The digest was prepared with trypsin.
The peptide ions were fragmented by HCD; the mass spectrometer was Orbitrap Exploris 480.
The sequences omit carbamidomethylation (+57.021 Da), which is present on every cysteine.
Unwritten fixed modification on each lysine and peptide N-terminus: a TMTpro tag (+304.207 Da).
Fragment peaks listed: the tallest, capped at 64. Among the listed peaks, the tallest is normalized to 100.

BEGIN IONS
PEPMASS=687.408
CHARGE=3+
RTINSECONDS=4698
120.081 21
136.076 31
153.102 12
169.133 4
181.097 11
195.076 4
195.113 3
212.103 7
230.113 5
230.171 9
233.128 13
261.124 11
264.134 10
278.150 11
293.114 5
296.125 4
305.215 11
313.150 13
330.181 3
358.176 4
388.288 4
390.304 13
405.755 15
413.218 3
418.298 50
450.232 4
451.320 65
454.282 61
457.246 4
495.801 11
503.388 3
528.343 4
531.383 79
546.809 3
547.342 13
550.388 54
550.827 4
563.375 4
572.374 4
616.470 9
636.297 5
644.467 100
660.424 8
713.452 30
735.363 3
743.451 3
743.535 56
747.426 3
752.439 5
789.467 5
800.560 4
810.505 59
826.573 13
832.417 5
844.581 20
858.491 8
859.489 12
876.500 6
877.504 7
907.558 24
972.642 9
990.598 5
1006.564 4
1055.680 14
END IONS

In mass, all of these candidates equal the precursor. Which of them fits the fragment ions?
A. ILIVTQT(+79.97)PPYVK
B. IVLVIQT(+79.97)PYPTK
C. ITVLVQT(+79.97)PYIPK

Option A. Counting the matched b and y ions gives 13 for A, 2 for B and 2 for C.

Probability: 99%
Peak annotations: 644.467 is b3, 531.383 is b2, 451.320 is y1, 454.282 is y5^2+, 810.505 is y4, 743.535 is b4, 550.388 is y2, 418.298 is b1, 136.076 is immonium Y, 713.452 is y3, 907.558 is y5, 844.581 is b5, 405.755 is y4^2+, 1055.680 is b7-H3PO4, 233.128 is internal PY-CO, 826.573 is b5-H2O, 390.304 is a1, 261.124 is internal PY, 495.801 is y6-H3PO4^2+, 305.215 is whole tag, 972.642 is b6, 616.470 is a3, 212.103 is internal TQ-H2O, 990.598 is y6-H3PO4, 230.113 is internal TQ, 358.176 is internal PPY, 457.246 is internal PPYV, 503.388 is a2, 195.113 is internal PP